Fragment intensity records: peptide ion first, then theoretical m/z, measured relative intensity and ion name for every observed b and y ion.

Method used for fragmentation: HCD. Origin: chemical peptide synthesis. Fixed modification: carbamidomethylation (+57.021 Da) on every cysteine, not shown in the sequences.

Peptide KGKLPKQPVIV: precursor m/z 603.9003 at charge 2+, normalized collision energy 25
186.124 2% (b2)
231.170 8% (y2)
314.219 4% (b3)
427.292 18% (y4)
439.285 2% (b8^2)
447.295 1% (y8^2)
488.819 47% (b9^2)
511.342 1% (y9^2)
539.853 2% (y10^2)
545.361 100% (b10^2)
652.450 2% (b6)
780.498 23% (y7)
893.582 5% (y8)
976.630 8% (b9)
1078.698 4% (y10)

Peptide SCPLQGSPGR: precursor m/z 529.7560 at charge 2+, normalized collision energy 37
175.119 5% (y1)
232.140 1% (y2)
248.070 22% (b2)
301.156 1% (y6^2)
329.193 10% (y3)
345.123 3% (b3)
357.698 2% (y7^2)
406.225 12% (y8^2)
416.225 5% (y4)
473.247 44% (y5)
486.240 1% (y9^2)
601.305 51% (y6)
714.389 23% (y7)
811.442 100% (y8)

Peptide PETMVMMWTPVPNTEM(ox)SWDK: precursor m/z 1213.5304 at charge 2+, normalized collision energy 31
147.113 2% (y1)
227.103 32% (b2)
262.140 5% (y2)
328.150 63% (b3)
448.219 6% (y3)
459.191 59% (b4)
535.251 12% (y4)
558.259 74% (b5)
682.286 14% (y5)
689.300 61% (b6)
811.329 6% (y6)
820.340 32% (b7)
912.377 6% (y7)
1006.419 17% (b8)
1026.420 2% (y8)
1107.467 23% (b9)
1123.472 100% (y9)
1204.520 6% (b10)
1222.541 5% (y10)
1303.588 6% (b11)
1319.594 79% (y11)
1420.641 34% (y12)
1606.721 12% (y13)
1737.761 4% (y14)

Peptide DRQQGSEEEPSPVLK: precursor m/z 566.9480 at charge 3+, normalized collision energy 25
147.113 3% (y1)
260.197 4% (y2)
272.135 2% (b2)
293.141 1% (b5^2)
320.705 38% (y6^2)
336.657 2% (b6^2)
400.194 3% (b3)
401.178 5% (b7^2)
456.318 12% (y4)
465.699 9% (b8^2)
528.253 11% (b4)
530.221 6% (b9^2)
543.350 6% (y5)
585.274 12% (b5)
640.403 100% (y6)
672.306 16% (b6)
769.445 13% (y7)
801.349 24% (b7)
898.488 14% (y8)
930.391 21% (b8)
1027.531 3% (y9)
1059.434 15% (b9)

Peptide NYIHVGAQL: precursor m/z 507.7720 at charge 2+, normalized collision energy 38
132.102 100% (y1)
260.160 8% (y2)
278.114 44% (b2)
314.166 9% (b5^2)
331.198 2% (y3)
342.677 1% (b6^2)
388.219 2% (y4)
391.198 32% (b3)
487.287 6% (y5)
528.257 60% (b4)
624.346 15% (y6)
627.325 20% (b5)
684.346 21% (b6)
737.430 6% (y7)
755.383 16% (b7)
883.442 2% (b8)

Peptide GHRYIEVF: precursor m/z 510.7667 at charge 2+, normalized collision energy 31
166.086 52% (y1)
195.088 7% (b2)
257.630 2% (b4^2)
265.155 18% (y2)
314.172 11% (b5^2)
351.189 5% (b3)
378.693 99% (b6^2)
428.227 46% (b7^2)
514.252 7% (b4)
627.336 16% (b5)
756.379 100% (b6)
826.446 6% (y6)
855.447 33% (b7)

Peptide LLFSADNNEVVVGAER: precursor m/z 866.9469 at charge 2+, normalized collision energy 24
175.119 8% (y1)
227.175 53% (b2)
304.162 11% (y2)
374.244 18% (b3)
375.199 8% (y3)
432.220 100% (y4)
461.276 10% (b4)
531.289 69% (y5)
630.357 62% (y6)
636.813 4% (y12^2)
647.340 9% (b6)
680.329 6% (y13^2)
729.425 35% (y7)
753.863 64% (y14^2)
761.383 3% (b7)
810.405 6% (y15^2)
858.468 31% (y8)
875.426 4% (b8)
972.511 21% (y9)
1004.468 10% (b9)
1086.554 29% (y10)
1103.537 8% (b10)
1201.581 61% (y11)
1202.605 29% (b11)
1272.618 34% (y12)
1301.674 9% (b12)
1359.650 53% (y13)
1506.718 25% (y14)
1558.775 1% (b15)

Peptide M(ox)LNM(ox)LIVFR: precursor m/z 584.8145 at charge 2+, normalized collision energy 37
175.119 58% (y1)
261.127 38% (b2)
322.187 49% (y2)
375.170 32% (b3)
421.256 100% (y3)
511.297 4% (y8^2)
522.205 11% (b4)
534.340 83% (y4)
635.289 3% (b5)
647.424 75% (y5)
794.459 18% (y6)
908.502 32% (y7)
1021.586 6% (y8)